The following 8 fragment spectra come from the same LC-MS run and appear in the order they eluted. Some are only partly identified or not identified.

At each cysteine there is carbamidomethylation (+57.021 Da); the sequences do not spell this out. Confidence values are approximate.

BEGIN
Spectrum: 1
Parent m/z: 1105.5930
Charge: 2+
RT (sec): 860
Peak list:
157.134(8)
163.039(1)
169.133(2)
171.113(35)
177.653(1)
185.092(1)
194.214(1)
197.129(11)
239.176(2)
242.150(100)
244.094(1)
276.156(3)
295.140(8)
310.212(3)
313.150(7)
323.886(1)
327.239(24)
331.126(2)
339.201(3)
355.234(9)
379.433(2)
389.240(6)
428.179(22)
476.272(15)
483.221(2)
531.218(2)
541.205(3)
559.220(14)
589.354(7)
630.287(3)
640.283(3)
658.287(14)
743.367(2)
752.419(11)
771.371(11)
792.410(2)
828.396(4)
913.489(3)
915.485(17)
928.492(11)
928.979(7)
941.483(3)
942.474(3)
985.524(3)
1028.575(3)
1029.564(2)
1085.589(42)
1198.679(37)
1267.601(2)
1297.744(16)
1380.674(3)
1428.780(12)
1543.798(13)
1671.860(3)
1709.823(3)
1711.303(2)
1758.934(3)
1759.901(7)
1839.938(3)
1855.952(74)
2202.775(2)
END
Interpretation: AVAIPSQDMVLGLYYLSLEK
Posterior probability: 0.99
Also possible: nothing close
Modifications: none | Chemical formula: C102H164N22O30S | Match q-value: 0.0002
Peak assignments:
ion	m/z
b2	171.113
int. PS	185.092
b3	242.150
int. QD	244.094
y2	276.156
int. PSQ-H2O	295.140
int. PSQ	313.150
a4	327.239
int. SQD	331.126
b4	355.234
y3	389.240
int. PSQD	428.179
y4	476.272
int. PSQDM	559.220
y5	589.354
int. PSQDMV	658.287
y6	752.419
y7	915.485
y8	1028.575
y9	1085.589
y10	1198.679
y11	1297.744
y12	1428.780
y13	1543.798
y14	1671.860
y16	1855.952

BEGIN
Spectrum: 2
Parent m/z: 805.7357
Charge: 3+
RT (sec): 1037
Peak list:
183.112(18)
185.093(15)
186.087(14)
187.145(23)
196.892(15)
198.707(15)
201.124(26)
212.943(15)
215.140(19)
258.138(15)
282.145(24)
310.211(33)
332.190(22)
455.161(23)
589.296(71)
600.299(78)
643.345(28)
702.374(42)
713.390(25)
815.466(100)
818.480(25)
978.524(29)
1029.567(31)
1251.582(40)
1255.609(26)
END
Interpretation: VPDGFAITSEAYWYLLEQGGAK
Posterior probability: 0.90
Also possible: nothing close
Modifications: none | Chemical formula: C113H163N25O34 | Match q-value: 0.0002
Peak assignments:
ion	m/z
int. QG	186.087
int. IT-CO	187.145
y2-NH3	201.124
int. IT	215.140
y4	332.190
y6	589.296
y7	702.374
y8	815.466
y9	978.524
b12	1251.582

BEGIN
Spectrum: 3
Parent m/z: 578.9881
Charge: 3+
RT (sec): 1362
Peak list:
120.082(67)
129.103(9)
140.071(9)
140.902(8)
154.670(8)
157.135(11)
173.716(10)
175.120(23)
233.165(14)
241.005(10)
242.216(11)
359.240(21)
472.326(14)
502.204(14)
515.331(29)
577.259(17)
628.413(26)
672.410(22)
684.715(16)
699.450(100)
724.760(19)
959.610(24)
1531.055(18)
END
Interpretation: ETPSM[+15.9949]TLFIALNLIR
Posterior probability: 0.90
Also possible: nothing close
Modifications: oxidation on M5 | Chemical formula: C78H131N19O23S | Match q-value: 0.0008
Peak assignments:
ion	m/z
imm. F	120.082
y1	175.120
y4	515.331
y5	628.413
y6	699.450
y8	959.610

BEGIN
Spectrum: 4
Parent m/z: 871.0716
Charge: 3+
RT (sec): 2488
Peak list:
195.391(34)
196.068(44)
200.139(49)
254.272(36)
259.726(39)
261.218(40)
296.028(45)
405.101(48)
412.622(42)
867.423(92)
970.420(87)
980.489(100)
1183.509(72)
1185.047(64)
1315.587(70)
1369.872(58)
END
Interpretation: HYQSFSYGVNLDGYIDYEEALK
Posterior probability: 0.60
Also possible: nothing close
Peak assignments:
ion	m/z
y7	867.423
b8	970.420
y8	980.489
b10	1183.509
y11	1315.587

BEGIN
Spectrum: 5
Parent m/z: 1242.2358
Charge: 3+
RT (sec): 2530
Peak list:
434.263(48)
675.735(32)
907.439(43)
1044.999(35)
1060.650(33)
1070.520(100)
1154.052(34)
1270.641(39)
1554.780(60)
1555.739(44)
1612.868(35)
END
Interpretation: QCGATTSGATTAAATSNSPCFQGNLSLYNEMVSSIK
Posterior probability: 0.60
Also possible: nothing close
Peak assignments:
ion	m/z
y4	434.263
y8	907.439
y9	1070.520
y11	1270.641
y14	1554.780

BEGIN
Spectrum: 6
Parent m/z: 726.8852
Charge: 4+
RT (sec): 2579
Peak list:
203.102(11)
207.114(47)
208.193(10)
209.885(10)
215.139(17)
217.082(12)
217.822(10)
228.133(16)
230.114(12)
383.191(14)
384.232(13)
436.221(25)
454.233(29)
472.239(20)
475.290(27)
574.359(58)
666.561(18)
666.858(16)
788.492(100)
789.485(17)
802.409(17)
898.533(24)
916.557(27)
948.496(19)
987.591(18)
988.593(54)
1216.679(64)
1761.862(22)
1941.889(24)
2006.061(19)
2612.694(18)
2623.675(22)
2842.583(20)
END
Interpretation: TTTSVIDTTNDAQNLLTQAQTIVNTLK
Posterior probability: 0.90
Also possible: nothing close
Modifications: none | Chemical formula: C122H210N34O47 | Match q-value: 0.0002
Peak assignments:
ion	m/z
b2	203.102
int. LT	215.139
int. DT	217.082
int. TQ	230.114
b5-H2O	472.239
y4	475.290
y5	574.359
y7	788.492
y8-H2O	898.533
y8	916.557
y9	987.591
y11	1216.679

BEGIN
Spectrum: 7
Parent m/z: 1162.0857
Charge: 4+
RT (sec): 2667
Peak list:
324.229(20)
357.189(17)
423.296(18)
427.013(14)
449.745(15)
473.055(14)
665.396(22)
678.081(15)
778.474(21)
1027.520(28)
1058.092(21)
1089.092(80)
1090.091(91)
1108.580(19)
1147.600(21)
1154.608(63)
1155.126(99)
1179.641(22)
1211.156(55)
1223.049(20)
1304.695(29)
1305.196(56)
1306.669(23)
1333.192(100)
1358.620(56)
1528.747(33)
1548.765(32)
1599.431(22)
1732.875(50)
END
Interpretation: KINYSGFSESNFFTDMLGWLMPILVILGLWMFM[+15.9949]ANRMQK
Posterior probability: 0.30
Also possible: KINYSGFSESNFFTDMLGWLMPILVILGLWM[+15.9949]FMANRMQK (confidence 0.20); KINYSGFSESNFFTDMLGWLMPILVILGLWMFMANRM[+15.9949]QK (confidence 0.05)
These differ only in where the modification sits.
Peak assignments under the best match:
ion	m/z
int. PIL	324.229
int. PILV	423.296
y18(2+)	1089.092
y19(2+)	1154.608
y20(2+)	1211.156
y10	1358.620

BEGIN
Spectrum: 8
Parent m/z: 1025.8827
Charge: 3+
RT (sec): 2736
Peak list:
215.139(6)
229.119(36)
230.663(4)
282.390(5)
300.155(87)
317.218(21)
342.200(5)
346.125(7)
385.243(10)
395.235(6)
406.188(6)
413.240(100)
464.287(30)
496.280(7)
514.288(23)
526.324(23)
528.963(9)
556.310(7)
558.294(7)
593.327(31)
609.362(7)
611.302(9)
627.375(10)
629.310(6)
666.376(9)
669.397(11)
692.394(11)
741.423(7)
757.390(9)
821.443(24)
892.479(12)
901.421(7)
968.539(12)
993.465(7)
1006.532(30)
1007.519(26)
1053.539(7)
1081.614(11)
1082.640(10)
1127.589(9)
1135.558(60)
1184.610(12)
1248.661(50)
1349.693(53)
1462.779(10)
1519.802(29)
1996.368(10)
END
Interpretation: IDAIVPFNVLGLEDFECIVSVELDKLK
Posterior probability: 0.60
Also possible: nothing close
Peak assignments:
ion	m/z
b2	229.119
b3	300.155
int. VEL	342.200
a4	385.243
b4	413.240
b6	609.362

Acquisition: Recorded for this sample: organism: Helicobacter pylori. Peptides were produced with trypsin as the protease.